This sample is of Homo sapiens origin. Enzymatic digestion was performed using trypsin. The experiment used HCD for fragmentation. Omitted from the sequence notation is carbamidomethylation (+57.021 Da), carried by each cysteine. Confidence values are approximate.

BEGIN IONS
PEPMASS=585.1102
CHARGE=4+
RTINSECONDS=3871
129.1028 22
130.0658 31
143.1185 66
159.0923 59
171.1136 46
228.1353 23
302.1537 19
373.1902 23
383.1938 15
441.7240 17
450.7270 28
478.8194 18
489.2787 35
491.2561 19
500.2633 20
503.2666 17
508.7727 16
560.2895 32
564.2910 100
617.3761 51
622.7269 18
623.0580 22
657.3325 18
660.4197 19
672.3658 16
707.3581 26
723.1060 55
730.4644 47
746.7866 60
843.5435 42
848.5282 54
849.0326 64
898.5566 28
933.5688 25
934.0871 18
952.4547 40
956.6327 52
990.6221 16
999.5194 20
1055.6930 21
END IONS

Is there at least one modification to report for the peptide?
Negative.

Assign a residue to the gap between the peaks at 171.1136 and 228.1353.
Between the peaks lies a gap of 57.0217, matching glycine (G), for which the residue mass is 57.0215.

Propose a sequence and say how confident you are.
VAGMLAVGKEVNLVLLLKNLSR (prob. 0.99)

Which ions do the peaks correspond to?
143.1185 = a2, 849.0326 = y15^2 isotope, 746.7866 = y21^3, 723.1060 = y20^3, 848.5282 = y15^2, 956.6327 = y8, 617.3761 = y5, 730.4644 = y6, 171.1136 = b2, 843.5435 = y7, 489.2787 = y4, 933.5688 = y17^2, 228.1353 = b3, 373.1902 = internal AGML, 623.0580 = y17^3 isotope, 1055.6930 = y9, 302.1537 = internal GML, 660.4197 = y18^3, 478.8194 = y8^2, 622.7269 = y17^3